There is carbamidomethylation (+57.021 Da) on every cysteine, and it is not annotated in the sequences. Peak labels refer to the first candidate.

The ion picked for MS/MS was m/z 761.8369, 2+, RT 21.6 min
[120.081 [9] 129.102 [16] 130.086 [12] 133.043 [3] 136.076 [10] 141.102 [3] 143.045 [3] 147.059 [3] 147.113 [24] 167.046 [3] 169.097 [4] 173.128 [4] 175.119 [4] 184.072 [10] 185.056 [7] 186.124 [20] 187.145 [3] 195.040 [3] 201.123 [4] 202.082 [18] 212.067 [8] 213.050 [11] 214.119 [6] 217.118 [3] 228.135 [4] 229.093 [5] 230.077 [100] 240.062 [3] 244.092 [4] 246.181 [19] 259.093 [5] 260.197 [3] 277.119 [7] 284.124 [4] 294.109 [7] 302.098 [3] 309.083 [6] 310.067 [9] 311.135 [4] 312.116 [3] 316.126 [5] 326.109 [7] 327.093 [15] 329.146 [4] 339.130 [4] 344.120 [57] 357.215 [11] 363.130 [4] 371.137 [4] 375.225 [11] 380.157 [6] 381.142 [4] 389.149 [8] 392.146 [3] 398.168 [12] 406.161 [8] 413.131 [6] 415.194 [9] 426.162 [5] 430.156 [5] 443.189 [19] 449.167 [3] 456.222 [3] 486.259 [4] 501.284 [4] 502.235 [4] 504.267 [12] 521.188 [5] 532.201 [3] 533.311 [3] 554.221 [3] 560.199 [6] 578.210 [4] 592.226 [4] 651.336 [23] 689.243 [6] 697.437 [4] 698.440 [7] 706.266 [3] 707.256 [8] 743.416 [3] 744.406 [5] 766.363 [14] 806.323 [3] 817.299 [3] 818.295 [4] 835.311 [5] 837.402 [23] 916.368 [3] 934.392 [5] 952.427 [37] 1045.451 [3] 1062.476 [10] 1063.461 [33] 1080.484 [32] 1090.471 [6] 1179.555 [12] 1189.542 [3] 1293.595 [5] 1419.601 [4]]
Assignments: y1 +K = 147.113 | y2 +V = 246.181 | y3 +E = 375.225 | y4 +E = 504.267 | y5 +F = 651.336 | y6 +D = 766.363 | y7 +A = 837.402 | y8 +D = 952.427 | y9 +Q = 1080.484 | y10 +V = 1179.555 | y11 +N = 1293.595 | b2 +ND = 230.077 | b3 +N = 344.120 | b4 +V = 443.189 | y1-H2O = 129.102 | y1-NH3 = 130.086 | y3-H2O = 357.215 | y4-H2O = 486.259 | y9-H2O = 1062.476 | y9-NH3 = 1063.461 | b2-H2O = 212.067 | b2-NH3 = 213.050 | b3-H2O = 326.109 | b3-NH3 = 327.093 | b4-NH3 = 426.162 | b5-NH3 = 554.221 | a2 = 202.082 | a3 = 316.126 | a4 = 415.194 | internal NV-CO = 186.124 | internal NV = 214.119 | internal VQ = 228.135 | internal QD = 244.092 | internal EE = 259.093 | internal FE = 277.119 | internal DAD = 302.098 | internal DNV = 329.146 | internal DFE = 392.146 | internal FEE = 406.161 | internal QDAD = 430.156 | internal DADF = 449.167 | internal DFEE = 521.188 | imm. F = 120.081
Possible identities:
  NDNVQDADFEEVK: 0.99
Modified residues: none
Calculated mass: 1521.6583 Da
Intensity explained: 71%
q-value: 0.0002

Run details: Enzymatic digestion was performed using trypsin. The measurements used Q Exactive HF as the mass spectrometer and HCD for fragmentation.